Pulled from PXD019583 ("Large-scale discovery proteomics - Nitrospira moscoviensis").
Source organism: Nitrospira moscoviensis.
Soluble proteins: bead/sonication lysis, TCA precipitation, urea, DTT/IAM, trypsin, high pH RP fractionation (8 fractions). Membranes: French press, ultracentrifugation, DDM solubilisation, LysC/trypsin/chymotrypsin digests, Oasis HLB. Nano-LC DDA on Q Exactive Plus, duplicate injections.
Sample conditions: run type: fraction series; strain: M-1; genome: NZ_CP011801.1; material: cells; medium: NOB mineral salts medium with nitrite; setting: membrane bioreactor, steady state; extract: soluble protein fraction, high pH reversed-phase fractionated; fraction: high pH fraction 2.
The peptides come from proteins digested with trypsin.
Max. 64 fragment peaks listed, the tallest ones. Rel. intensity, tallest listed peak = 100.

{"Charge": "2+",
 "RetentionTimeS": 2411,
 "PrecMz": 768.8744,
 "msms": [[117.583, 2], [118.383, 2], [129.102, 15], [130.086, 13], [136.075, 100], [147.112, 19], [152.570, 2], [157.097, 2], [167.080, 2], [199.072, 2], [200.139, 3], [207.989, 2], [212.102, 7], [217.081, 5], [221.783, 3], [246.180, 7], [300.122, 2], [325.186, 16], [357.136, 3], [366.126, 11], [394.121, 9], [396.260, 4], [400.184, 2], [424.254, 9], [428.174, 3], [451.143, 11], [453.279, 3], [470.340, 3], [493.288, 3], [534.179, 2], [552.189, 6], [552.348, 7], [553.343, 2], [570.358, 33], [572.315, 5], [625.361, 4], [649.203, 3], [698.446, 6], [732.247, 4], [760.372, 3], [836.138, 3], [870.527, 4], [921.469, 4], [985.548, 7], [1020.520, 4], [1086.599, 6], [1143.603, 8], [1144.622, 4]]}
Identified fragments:
ion	m/z
y1 +K	147.112
y2 +V	246.180
y5 +PNL	570.358
y6 +K	698.446
y8 +TA	870.527
y9 +D	985.548
y9++	493.288
y10 +T	1086.599
y11++ +G	572.315
b3 +(fo)-SDY	394.121
b4 +G	451.143
b5 +T	552.189
y1-H2O	129.102
y1-NH3	130.086
y5-NH3	553.343
b5-H2O	534.179
b6-H2O	649.203
a3	366.126
parent-NH3++	760.372
internal-TD-H2O	199.072
internal-AK	200.139
internal-PN	212.102
internal-TD	217.081
internal-PNL	325.186
internal-PNLV	424.254
internal-KPNL	453.279
immonium Y	136.075
Match: (fo)-SDYGTDTAKPNLVK (0.85)
PTMs: formylation on the N-terminus
Elemental formula: C66H105N17O25
Calculated monoisotopic mass: 1535.7468 Da
Precursor mass error: -8.1 ppm
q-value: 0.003
Protein match: Uncharacterized protein (NITMOv2_1768, A0A0K2GB67)
Position in protein: 232-245
Neutral mass: 1535.734 Da